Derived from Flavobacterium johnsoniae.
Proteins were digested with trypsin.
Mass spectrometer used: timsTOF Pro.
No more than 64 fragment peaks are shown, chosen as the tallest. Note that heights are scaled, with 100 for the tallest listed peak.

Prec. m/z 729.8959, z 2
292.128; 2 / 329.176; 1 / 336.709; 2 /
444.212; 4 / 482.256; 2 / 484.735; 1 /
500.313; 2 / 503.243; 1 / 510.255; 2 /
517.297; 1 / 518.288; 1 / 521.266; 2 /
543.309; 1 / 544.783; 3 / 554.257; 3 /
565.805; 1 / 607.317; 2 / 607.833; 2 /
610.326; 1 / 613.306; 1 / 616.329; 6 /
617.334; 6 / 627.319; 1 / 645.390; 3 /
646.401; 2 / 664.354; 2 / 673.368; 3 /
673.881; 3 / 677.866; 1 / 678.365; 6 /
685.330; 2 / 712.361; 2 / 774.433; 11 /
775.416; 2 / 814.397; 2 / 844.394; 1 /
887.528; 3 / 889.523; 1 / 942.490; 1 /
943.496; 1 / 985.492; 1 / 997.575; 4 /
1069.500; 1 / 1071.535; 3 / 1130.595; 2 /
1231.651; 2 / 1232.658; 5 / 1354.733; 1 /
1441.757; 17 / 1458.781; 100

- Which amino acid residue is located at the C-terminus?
  Lysine, i.e. K.

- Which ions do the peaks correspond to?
  517.297 -> y_4, 645.390 -> y_5, 774.433 -> y_6, 887.528 -> y_7, 1130.595 -> y_9, 565.805 -> y_9²⁺, 1231.651 -> y_10, 616.329 -> y_10²⁺, 329.176 -> b_3, 444.212 -> b_4, 814.397 -> b_7, 942.490 -> b_8, 1071.535 -> b_9, 997.575 -> y_8-H2O, 607.317 -> y_10-H2O²⁺, 664.354 -> y_11-NH3²⁺, 554.257 -> b_5-H2O, 1458.781 -> parent, 943.496 -> b_8 M+1

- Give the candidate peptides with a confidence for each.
    NITDQIEKEQIK, very high